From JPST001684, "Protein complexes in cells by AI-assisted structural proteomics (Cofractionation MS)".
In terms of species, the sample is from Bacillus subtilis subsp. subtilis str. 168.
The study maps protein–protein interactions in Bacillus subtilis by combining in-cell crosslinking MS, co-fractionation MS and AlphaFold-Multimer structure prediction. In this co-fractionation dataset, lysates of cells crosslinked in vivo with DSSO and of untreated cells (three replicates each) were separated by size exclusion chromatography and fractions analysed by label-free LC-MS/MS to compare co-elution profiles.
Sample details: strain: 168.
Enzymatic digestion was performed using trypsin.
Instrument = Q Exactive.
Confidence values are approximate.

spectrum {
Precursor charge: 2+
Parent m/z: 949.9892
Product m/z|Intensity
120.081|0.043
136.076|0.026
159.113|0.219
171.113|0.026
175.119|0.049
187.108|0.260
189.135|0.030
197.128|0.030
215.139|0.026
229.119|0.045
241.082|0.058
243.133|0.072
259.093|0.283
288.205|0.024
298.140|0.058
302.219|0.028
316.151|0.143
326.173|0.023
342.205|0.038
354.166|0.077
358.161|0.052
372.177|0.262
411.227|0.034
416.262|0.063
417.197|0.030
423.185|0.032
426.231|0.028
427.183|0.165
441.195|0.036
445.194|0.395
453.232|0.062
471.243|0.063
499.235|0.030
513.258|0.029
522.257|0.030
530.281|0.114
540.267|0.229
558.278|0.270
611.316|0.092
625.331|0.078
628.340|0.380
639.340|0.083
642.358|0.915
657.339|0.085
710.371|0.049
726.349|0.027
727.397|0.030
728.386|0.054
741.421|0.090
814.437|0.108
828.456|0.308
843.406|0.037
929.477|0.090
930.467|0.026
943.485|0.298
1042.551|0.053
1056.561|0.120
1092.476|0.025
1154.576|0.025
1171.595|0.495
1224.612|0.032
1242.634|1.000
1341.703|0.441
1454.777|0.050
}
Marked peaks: 189.135 y1+ +R[Methyl], 302.219 y2+ +I, 416.262 y3+ +N, 642.358 y5+ +PE, 741.421 y6+ +V, 828.456 y7+ +S, 943.485 y8+ +D, 1056.561 y9+ +L, 1171.595 y10+ +D, 1242.634 y11+ +A, 1341.703 y12+ +V, 1454.777 y13+ +L, 187.108 b2+ +SV, 316.151 b3+ +E, 445.194 b4+ +E, 558.278 b5+ +L, 728.386 b7+ +VA, 843.406 b8+ +D, 625.331 y5-NH3+, 1154.576 y10-NH3+, 1224.612 y11-H2O+, 298.140 b3-H2O+, 427.183 b4-H2O+, 540.267 b5-H2O+, 639.340 b6-H2O+, 710.371 b7-H2O+, 159.113 a2+, 417.197 a4+, 530.281 a5+, 171.113 int VA, 197.128 int VP, 215.139 int EL-CO, 229.119 int VE, 241.082 int EE-H2O, 243.133 int EL, 259.093 int EE, 326.173 int VPE, 342.205 int ELV, 354.166 int EEL-H2O, 358.161 int VEE, 372.177 int EEL, 471.243 int VEEL
Suggested sequence: SVEELVADLDSVPENIR[Methyl] [possible] / SVEELVADLDSVPE[Methyl]NIR [unlikely]
Too few site-determining ions to place the modification firmly.